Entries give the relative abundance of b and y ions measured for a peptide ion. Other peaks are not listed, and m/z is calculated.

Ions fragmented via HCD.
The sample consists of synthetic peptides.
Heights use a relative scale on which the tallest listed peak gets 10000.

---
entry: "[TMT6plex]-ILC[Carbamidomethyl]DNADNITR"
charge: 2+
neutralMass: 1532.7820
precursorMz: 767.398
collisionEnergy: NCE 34
x: [175.119, 276.167, 343.254, 389.251, 456.338, 503.294, 616.369, 618.321, 689.358, 731.396, 803.401, 845.439, 916.476, 918.428, 1031.503, 1078.458, 1145.546, 1191.542, 1258.630, 1359.678]
rel_int: [4312, 862, 7070, 690, 3447, 10000, 1207, 345, 345, 3621, 3965, 690, 517, 517, 2413, 1035, 1035, 1897, 345, 345]
assignment: ["y1", "y2", "b1", "y3", "b2", "y4", "b3", "y5", "y6", "b4", "y7", "b5", "b6", "y8", "b7", "y9", "b8", "y10", "b9", "b10"]

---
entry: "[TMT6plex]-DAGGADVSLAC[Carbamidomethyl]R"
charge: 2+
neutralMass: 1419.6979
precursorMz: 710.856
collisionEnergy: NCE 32
x: [175.119, 335.150, 345.197, 406.187, 416.234, 473.256, 519.271, 530.277, 601.314, 606.303, 705.371, 716.341, 815.410, 820.398, 891.435, 902.442, 948.457, 1005.478, 1015.526, 1076.515, 1086.563, 1246.594]
rel_int: [2700, 500, 4299, 600, 1600, 800, 300, 600, 1000, 800, 9702, 10000, 1801, 700, 500, 2800, 700, 2400, 1700, 5200, 2200, 1100]
assignment: ["y1", "y2", "b1", "y3", "b2", "b3", "y4", "b4", "b5", "y5", "y6", "b6", "b7", "y7", "y8", "b8", "y9", "y10", "b9", "y11", "b10", "b11"]

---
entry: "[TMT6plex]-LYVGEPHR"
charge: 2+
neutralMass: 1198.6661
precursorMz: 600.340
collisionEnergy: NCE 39
x: [175.119, 343.254, 409.231, 506.318, 513.284, 595.295, 605.386, 662.407, 694.363, 791.450, 857.426, 888.503, 1025.562]
rel_int: [10000, 4399, 8398, 3301, 500, 1200, 2300, 2500, 1200, 7300, 3501, 900, 1200]
assignment: ["y1", "b1", "y3", "b2", "b7++", "y5", "b3", "b4", "y6", "b5", "y7", "b6", "b7"]

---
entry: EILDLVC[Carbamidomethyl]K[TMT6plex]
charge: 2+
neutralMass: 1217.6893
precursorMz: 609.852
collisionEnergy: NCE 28
x: [374.733, 376.276, 471.245, 488.789, 536.306, 584.329, 635.375, 683.397, 748.459, 863.486, 976.570]
rel_int: [100, 800, 700, 300, 2700, 300, 1500, 300, 400, 700, 10000]
assignment: ["y4++", "y1", "b4", "y6++", "y2", "b5", "y3", "b6", "y4", "y5", "y6"]

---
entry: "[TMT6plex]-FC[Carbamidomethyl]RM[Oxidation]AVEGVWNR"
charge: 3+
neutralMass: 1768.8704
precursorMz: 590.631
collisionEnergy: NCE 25
x: [175.119, 347.189, 420.707, 456.225, 475.241, 505.759, 570.281, 574.310, 631.331, 648.326, 741.365, 760.374, 798.387, 859.442, 930.479, 1077.515]
rel_int: [6899, 4800, 1600, 1000, 2300, 1000, 7300, 1000, 10000, 6899, 4299, 7300, 7300, 2800, 3201, 2000]
assignment: ["y1", "b3++", "b4++", "b5++", "y3", "b6++", "b7++", "y4", "y5", "b9++", "b10++", "y6", "b11++", "y7", "y8", "y9"]

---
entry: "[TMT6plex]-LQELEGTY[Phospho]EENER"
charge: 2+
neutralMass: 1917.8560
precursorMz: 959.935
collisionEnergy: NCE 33
x: [175.119, 304.162, 343.254, 418.204, 471.313, 547.247, 600.355, 713.440, 842.482, 899.504, 1000.551, 1077.388, 1206.431, 1243.581, 1319.515, 1372.624, 1744.752]
rel_int: [9399, 2000, 10000, 4299, 7598, 3999, 9102, 5000, 8501, 2000, 1801, 6401, 2100, 1000, 2200, 1200, 1700]
assignment: ["y1", "y2", "b1", "y3", "b2", "y4", "b3", "b4", "b5", "b6", "b7", "y8", "y9", "b8", "y10", "b9", "b12"]

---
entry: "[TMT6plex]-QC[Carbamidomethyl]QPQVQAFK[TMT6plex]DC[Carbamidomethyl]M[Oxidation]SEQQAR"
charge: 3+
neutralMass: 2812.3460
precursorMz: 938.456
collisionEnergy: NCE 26
x: [358.229, 502.273, 646.318, 837.464, 894.977, 1025.414, 1084.525, 1156.547, 1228.570, 1320.125]
rel_int: [1666, 1666, 3333, 3333, 10000, 3333, 5000, 3333, 1666, 1666]
assignment: ["b1", "y4", "b3", "b10++", "b11++", "y8", "y16++", "b15++", "y18++", "b18++"]

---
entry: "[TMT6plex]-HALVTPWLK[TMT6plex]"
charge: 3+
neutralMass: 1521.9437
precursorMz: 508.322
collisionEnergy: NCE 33
x: [219.637, 276.179, 325.713, 338.223, 367.229, 376.276, 386.750, 424.763, 437.273, 438.266, 489.360, 517.803, 551.350, 650.419, 675.439, 751.466, 772.492, 873.540, 1034.599]
rel_int: [700, 2200, 1200, 300, 4399, 6802, 5098, 900, 900, 4900, 10000, 200, 7598, 4700, 5000, 3201, 6401, 500, 100]
assignment: ["b2++", "b3++", "b4++", "y3++", "b1", "y1", "y4++", "b6++", "y5++", "b2", "y2", "b7++", "b3", "b4", "y3", "b5", "y4", "y5", "b7"]